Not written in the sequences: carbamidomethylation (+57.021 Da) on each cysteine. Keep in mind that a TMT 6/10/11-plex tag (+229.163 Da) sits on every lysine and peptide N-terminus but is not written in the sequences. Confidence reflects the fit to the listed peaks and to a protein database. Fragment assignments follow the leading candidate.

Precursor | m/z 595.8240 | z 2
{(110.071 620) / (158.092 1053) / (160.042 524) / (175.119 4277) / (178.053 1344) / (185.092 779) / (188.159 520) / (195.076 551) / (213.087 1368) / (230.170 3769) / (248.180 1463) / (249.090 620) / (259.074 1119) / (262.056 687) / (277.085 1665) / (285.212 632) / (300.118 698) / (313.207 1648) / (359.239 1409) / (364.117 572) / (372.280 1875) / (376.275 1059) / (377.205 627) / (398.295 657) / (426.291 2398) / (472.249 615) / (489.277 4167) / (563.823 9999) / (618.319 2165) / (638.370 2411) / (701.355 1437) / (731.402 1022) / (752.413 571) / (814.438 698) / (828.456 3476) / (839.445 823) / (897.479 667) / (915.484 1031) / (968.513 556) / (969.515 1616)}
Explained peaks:
mz,ion
158.092,y1-NH3
175.119,y1
230.170,tag ion
377.205,b1
426.291,b2-CH4SO
472.249,y4-NH3
489.277,y4
563.823,precursor-CH4SO^2
638.370,b4-CH4SO
701.355,y6
752.413,b5-CH4SO
814.438,y7
839.445,b6-CH4SO
First choice: M[+15.9949]IPDNSLR
Match confidence: 99%
Mods: oxidation on M1
Calculated monoisotopic mass: 1189.6328 Da
Stretches of unproven order: P3-D4, N5-L7

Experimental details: Proteolysis: trypsin.